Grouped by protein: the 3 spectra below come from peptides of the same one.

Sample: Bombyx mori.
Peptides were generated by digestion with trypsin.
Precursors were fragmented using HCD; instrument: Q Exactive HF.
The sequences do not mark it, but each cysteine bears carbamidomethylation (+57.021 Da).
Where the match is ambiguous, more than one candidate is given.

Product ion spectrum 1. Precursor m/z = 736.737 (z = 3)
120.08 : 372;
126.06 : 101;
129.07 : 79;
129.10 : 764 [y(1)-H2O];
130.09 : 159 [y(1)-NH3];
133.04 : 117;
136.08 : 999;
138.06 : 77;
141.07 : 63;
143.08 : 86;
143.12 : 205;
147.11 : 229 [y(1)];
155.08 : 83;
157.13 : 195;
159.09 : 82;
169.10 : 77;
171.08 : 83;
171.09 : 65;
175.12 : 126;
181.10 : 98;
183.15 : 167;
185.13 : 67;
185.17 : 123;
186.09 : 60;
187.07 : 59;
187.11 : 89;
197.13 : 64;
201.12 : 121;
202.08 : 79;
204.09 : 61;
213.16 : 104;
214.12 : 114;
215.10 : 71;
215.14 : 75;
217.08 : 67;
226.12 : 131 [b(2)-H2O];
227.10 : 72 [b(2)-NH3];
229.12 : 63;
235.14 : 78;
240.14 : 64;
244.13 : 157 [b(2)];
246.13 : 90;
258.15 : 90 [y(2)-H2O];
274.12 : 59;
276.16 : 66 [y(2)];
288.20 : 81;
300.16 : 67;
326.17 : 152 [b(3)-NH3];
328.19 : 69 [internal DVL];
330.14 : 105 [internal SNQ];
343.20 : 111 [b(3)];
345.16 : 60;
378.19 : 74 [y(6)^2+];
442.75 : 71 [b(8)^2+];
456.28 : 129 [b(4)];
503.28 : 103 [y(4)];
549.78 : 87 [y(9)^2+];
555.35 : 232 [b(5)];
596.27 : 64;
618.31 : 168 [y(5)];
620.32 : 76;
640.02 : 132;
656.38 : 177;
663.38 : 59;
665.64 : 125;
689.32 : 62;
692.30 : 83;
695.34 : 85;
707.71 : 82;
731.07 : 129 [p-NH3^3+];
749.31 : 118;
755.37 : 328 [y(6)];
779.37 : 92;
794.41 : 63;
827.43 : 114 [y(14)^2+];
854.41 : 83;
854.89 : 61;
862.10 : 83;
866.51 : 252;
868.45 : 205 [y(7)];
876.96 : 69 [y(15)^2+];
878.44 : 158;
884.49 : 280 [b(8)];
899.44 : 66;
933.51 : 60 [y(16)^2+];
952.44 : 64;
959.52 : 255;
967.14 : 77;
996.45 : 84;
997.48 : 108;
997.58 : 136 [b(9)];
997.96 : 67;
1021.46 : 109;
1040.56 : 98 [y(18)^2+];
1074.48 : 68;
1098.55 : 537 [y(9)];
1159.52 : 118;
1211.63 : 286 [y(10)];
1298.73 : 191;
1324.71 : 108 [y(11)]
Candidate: KDVLVSNQLITEIHDVQEK
Probability: 99%
Alternatives: none in contention

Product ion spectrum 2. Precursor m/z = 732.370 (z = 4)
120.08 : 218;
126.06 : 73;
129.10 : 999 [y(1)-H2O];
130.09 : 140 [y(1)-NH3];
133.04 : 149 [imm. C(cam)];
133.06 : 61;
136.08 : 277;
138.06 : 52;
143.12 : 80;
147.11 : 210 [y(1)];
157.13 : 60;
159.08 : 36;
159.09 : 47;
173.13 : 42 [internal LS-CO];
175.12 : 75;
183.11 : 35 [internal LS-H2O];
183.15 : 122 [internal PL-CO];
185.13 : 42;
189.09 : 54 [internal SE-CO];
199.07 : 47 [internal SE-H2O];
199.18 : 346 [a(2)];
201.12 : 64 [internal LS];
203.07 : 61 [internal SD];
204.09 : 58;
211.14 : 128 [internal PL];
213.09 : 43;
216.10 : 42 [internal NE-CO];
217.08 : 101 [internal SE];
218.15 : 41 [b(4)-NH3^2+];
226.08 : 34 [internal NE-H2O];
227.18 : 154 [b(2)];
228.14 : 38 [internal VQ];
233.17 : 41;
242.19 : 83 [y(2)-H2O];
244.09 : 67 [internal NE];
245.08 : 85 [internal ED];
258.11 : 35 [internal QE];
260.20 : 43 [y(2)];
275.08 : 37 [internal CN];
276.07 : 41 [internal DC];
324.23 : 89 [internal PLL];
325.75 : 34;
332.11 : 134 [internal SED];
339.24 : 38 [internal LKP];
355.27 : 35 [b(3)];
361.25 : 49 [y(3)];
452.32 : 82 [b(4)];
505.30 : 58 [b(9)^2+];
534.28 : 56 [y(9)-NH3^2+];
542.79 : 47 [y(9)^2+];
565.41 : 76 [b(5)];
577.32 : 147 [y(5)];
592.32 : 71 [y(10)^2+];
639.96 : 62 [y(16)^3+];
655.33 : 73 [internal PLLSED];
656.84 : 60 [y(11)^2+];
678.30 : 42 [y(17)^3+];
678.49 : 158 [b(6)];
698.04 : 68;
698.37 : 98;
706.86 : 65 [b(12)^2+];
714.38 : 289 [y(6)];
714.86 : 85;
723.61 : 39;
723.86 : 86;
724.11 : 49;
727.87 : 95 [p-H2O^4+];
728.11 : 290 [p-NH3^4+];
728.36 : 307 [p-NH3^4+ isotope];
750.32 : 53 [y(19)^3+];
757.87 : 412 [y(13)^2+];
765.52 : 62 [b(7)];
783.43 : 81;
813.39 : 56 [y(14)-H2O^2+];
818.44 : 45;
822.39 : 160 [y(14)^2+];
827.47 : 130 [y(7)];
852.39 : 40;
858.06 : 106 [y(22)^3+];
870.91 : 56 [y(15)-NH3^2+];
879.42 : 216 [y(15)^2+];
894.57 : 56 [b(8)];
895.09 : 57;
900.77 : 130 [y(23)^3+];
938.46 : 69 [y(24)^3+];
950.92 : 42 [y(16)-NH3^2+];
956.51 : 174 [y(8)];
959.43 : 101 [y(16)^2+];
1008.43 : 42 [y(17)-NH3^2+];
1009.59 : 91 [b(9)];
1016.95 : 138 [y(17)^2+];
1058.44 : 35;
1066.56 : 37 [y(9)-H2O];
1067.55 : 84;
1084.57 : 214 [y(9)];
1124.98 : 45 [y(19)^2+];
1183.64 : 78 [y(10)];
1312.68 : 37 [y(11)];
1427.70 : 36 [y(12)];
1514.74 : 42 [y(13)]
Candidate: ILKPLLSEDCNESDEVQEIHSETIK
Probability: 99%
Alternatives: none in contention

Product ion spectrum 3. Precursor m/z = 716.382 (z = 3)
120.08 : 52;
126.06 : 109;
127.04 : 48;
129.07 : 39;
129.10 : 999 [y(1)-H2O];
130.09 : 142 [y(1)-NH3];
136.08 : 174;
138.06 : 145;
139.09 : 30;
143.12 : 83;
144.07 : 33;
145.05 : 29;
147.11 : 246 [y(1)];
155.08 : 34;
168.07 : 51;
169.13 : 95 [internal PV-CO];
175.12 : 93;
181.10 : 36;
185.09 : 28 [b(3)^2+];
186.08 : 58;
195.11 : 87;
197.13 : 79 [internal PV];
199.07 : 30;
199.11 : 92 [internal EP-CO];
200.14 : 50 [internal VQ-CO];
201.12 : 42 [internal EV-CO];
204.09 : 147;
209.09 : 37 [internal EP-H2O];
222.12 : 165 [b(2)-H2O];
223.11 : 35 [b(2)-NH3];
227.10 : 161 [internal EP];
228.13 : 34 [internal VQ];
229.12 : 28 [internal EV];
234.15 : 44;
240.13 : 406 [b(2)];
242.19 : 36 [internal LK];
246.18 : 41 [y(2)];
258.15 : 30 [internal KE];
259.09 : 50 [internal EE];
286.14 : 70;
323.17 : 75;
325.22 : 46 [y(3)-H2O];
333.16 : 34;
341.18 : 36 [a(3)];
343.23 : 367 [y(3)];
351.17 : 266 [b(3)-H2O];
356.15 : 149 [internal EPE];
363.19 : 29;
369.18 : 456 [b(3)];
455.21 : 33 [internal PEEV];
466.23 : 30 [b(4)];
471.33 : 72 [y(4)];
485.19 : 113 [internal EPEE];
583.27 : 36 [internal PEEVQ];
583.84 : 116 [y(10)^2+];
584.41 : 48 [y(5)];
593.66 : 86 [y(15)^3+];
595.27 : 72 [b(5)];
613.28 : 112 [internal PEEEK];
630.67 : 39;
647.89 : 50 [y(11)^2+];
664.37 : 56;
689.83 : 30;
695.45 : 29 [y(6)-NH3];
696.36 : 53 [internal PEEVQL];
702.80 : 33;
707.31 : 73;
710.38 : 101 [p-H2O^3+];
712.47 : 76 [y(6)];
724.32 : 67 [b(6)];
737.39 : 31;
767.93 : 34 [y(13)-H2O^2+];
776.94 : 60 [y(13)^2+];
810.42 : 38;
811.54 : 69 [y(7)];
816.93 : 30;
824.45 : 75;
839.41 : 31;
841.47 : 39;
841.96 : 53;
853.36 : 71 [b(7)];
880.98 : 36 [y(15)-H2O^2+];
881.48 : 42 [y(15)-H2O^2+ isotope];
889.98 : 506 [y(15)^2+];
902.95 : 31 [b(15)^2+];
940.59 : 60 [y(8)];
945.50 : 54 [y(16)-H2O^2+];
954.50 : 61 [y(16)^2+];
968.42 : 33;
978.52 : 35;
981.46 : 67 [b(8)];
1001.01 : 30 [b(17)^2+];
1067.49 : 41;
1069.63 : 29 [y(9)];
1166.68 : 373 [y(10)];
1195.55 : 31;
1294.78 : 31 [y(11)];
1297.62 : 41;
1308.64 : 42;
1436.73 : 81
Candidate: (pyro)-QKEPEEEKPEEVQLKPVK
Probability: 99%
Alternatives: none in contention

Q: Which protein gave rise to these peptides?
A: Titin-like protein (Bmtitin1, Q8T102).